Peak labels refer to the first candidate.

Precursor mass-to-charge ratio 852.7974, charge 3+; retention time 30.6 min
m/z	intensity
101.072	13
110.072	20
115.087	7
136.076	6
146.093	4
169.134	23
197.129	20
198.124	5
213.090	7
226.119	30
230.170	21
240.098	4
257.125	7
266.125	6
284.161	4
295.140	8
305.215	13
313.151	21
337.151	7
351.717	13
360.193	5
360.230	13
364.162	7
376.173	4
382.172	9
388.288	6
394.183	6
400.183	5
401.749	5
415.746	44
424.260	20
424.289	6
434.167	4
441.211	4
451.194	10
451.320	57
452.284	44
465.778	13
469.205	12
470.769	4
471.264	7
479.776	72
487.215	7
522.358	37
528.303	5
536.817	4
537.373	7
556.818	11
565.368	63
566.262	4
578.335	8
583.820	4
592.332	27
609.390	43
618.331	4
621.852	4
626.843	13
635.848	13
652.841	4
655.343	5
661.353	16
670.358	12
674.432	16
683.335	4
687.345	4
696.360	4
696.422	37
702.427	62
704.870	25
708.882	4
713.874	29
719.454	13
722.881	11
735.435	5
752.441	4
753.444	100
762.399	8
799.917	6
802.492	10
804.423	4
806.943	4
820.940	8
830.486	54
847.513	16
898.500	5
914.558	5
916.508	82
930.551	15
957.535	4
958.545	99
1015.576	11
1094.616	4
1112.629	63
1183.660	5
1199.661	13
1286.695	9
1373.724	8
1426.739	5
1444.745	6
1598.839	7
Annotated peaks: 451.320 [y1], 522.358 [y2], 609.390 [y3], 696.422 [y4], 753.444 [y5], 916.508 [y6], 1015.576 [y7], 1112.629 [y8], 556.818 [y8²⁺], 1199.661 [y9], 1286.695 [y10], 1373.724 [y11], 1598.839 [y13], 799.917 [y13²⁺], 452.284 [b1], 565.368 [b2], 702.427 [b3], 351.717 [b3²⁺], 830.486 [b4], 415.746 [b4²⁺], 958.545 [b5], 479.776 [b5²⁺], 528.303 [b6²⁺], 1183.660 [b7], 592.332 [b7²⁺], 635.848 [b8²⁺], 1444.745 [b10], 722.881 [b10²⁺], 820.940 [b12²⁺], 735.435 [y5-H2O], 898.500 [y6-H2O], 1094.616 [y8-H2O], 470.769 [b5-H2O²⁺], 471.264 [b5-NH3²⁺], 583.820 [b7-NH3²⁺], 626.843 [b8-H2O²⁺], 670.358 [b9-H2O²⁺], 1426.739 [b10-H2O], 713.874 [b10-H2O²⁺], 762.399 [b11-H2O²⁺], 424.289 [a1], 537.373 [a2], 674.432 [a3], 802.492 [a4], 930.551 [a5], 169.134 [int. PV-CO], 197.129 [int. PV], 198.124 [int. QP-CO], 226.119 [int. QP], 257.125 [int. QQ], 266.125 [int. HQ], 284.161 [int. SPV], 295.140 [int. PQS-H2O], 313.151 [int. PQS], 360.193 [int. PVY], 394.183 [int. HQQ], 400.183 [int. PQSS], 441.211 [int. QPQS], 487.215 [int. PQSSS], 101.072 [immonium Q], 110.072 [immonium H], 136.076 [immonium Y], 305.215 [tag ion]
Best hit: (+304.21)-FIHQQPQSSSPVYGSSAK(+304.21)
Confidence: high
Also possible: none
Modified residues: a TMTpro tag on the N-terminus and a TMTpro tag on K18
Bonds covered: 17 of 17
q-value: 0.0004
Protein: Paxillin (PXN, P49023)
Organism: Homo sapiens
Order not fixed by the main ion series: none

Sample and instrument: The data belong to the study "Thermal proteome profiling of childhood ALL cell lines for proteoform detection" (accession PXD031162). Source organism: Homo sapiens. Recorded for this sample: material: cells; health: childhood B cell precursor acute lymphoblastic leukemia; extract: soluble protein after heat treatment; fraction: 56. The proteins underwent trypsin digestion. Acquired on Q Exactive HF with HCD.